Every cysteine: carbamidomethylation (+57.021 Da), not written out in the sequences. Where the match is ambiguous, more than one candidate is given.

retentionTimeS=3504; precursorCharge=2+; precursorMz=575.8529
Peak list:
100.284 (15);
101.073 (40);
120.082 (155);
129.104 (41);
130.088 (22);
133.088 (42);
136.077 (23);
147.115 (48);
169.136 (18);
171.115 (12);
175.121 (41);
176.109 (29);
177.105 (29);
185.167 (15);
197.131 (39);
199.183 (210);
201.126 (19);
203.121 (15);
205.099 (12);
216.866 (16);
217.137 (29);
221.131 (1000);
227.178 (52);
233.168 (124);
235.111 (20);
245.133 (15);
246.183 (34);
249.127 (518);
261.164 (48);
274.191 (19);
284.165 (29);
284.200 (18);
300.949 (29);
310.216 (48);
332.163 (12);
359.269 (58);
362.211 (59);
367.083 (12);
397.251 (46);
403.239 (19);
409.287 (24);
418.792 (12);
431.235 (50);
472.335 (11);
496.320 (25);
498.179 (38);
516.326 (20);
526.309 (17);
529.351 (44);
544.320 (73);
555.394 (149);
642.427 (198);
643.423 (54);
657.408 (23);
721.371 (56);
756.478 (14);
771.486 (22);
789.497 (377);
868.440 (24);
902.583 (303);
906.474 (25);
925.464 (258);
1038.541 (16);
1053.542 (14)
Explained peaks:
y_1 +K: 147.115
y_2 +V: 246.183
y_3 +I: 359.269
y_5 +PV: 555.394
y_6 +S: 642.427
y_7 +F: 789.497
y_8 +I: 902.583
b_2 +TF: 249.127
b_3 +I: 362.211
y_1-18: 129.104
y_1-17: 130.088
y_7-18: 771.486
y_9-18^2: 516.326
a_2: 221.131
int. PV-28: 169.136
int. PV: 197.131
int. FI-28: 233.168
int. FS: 235.111
int. FI: 261.164
int. SPV: 284.165
int. PVI: 310.216
int. FSP: 332.163
int. SPVI: 397.251
int. PVIV: 409.287
int. FSPV: 431.235
imm(F): 120.082
Candidate: TFIFSPVIVK
Posterior probability: 99%
Modifications: none | Calculated mass: 1149.6798 Da | Matched intensity: 71% | From protein: Signal peptidase I (lepB, A0AAW9JU86) | Measured neutral mass: 1149.691 Da

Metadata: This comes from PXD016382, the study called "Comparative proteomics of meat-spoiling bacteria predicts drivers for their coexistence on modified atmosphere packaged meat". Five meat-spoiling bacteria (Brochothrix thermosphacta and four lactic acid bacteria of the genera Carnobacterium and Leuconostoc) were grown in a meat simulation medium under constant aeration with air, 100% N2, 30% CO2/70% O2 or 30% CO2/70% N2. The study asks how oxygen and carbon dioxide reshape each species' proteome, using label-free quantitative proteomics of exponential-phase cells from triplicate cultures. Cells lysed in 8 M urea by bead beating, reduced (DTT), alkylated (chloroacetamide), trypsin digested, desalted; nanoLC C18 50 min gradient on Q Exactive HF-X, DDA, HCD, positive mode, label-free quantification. The sample: material: bacterial cells; medium: meat simulation medium; time: exponential growth phase. The proteins had been digested by trypsin. Fragment spectra were generated by HCD and measured on Q Exactive HF-X.